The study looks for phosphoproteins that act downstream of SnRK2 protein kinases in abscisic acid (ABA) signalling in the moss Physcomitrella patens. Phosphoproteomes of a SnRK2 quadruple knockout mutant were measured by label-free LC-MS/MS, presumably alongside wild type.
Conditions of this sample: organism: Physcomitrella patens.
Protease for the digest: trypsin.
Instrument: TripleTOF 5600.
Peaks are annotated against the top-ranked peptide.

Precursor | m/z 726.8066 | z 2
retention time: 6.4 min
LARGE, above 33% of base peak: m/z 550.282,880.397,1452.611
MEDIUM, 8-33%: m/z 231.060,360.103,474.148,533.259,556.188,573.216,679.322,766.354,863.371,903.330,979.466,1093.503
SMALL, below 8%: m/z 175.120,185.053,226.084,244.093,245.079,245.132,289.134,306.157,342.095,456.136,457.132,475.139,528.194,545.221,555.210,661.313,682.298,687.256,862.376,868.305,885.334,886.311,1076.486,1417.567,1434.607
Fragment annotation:
175.120,y1
306.157,y2
880.397,y7
979.466,y8
244.093,b3
474.148,b5
573.216,b6
289.134,y2-NH3
862.376,y7-H2O
863.371,y7-NH3
1076.486,y9-H2O
226.084,b3-H2O
456.136,b5-H2O
555.210,b6-H2O
545.221,a6
1452.611,precursor
231.060,int(DD)
First choice: DGADDVGIM(ox)QEMR (prob. 75%)